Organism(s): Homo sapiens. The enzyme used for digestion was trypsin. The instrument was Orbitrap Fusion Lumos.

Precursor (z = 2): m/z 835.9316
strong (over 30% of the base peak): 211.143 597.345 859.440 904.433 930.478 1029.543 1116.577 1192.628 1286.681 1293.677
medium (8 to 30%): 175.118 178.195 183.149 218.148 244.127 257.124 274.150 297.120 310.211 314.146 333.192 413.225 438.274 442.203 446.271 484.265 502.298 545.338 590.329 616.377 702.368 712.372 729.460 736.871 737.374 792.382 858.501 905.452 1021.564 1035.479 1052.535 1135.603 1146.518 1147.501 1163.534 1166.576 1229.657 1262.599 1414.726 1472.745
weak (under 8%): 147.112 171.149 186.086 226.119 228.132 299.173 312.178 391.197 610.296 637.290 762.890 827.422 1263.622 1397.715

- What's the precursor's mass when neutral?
  1669.849 Da, found by subtracting 1.00728 from the m/z and multiplying the difference by 2.

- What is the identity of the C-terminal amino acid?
  Arginine [R].

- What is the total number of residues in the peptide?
  The peptide is 16 residues long.

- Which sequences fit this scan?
  AGQQGLSVAFDLATHR 99%

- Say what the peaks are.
  175.12: y1, 312.18: y2, 413.23: y3, 484.27: y4, 597.35: y5, 712.37: y6, 859.44: y7, 930.48: y8, 1029.54: y9, 1116.58: y10, 1229.66: y11, 1286.68: y12, 257.12: b3, 442.20: b5, 1397.72: y13-NH3, 827.42: p-NH3^2+, 186.09: int. GQ, 299.17: int. QGL, 314.15: int. GQQ
Likely co-fragmented peptide: YSQTGNYELAVALSR (2+, m/z 836.42): 446.27: y4, 545.34: y5, 616.38: y6, 729.46: y7, 858.50: y8, 1021.56: y9, 1135.60: y10, 1192.63: y11, 1293.68: y12